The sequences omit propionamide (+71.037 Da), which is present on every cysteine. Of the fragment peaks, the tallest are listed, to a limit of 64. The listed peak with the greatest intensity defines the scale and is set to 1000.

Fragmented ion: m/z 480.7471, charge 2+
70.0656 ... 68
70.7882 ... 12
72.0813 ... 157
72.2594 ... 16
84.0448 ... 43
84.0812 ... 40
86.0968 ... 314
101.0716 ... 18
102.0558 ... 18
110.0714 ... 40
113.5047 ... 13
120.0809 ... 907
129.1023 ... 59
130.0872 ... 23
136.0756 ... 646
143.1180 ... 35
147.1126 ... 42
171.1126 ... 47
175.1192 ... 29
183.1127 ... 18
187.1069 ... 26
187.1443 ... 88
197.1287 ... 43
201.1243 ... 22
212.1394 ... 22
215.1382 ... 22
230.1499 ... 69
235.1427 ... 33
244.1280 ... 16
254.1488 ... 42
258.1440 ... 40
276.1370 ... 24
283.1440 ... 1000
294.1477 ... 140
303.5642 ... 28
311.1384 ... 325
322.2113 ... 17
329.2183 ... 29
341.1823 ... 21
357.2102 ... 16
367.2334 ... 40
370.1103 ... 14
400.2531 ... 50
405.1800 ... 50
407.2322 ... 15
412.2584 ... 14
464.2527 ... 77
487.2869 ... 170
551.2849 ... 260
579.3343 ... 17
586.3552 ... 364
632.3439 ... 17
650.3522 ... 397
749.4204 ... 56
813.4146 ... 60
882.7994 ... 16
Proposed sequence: FYVSGLM(ox)K (confident, 99%)
Molecular formula: C45H69N9O12S | Mass error: +1.0 ppm | Intensity explained: 88% | Bonds covered: 7 of 7 | Taxon: Bos taurus
Peak labels:
72.0813 imm. V
84.0812 imm. K-NH3
86.0968 imm. L/I
120.0809 imm. F
129.1023 y1-H2O
130.0872 y1-NH3
136.0756 imm. Y
143.1180 GL-CO internal
147.1126 y1
171.1126 GL internal
187.1069 VS internal
230.1499 y2-CH4SO
244.1280 VSG internal
258.1440 SGL internal
276.1370 y2-H2O
283.1440 a2
294.1477 y2
311.1384 b2
357.2102 VSGL internal
400.2531 y4-CH4SO
405.1800 SGLM(ox) internal
407.2322 y3
464.2527 y4
487.2869 y5-CH4SO
551.2849 y5
586.3552 y6-CH4SO
632.3439 y6-H2O
650.3522 y6
749.4204 y7-CH4SO
813.4146 y7

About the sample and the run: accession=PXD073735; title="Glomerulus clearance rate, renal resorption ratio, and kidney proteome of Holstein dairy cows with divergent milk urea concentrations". This sample is of Bos taurus origin. Sample details: strain: German Holstein; material: kidney cortex and medulla; medium: total mixed ration, 15% crude protein. Cleaved with trypsin. MS used: Q Exactive HF.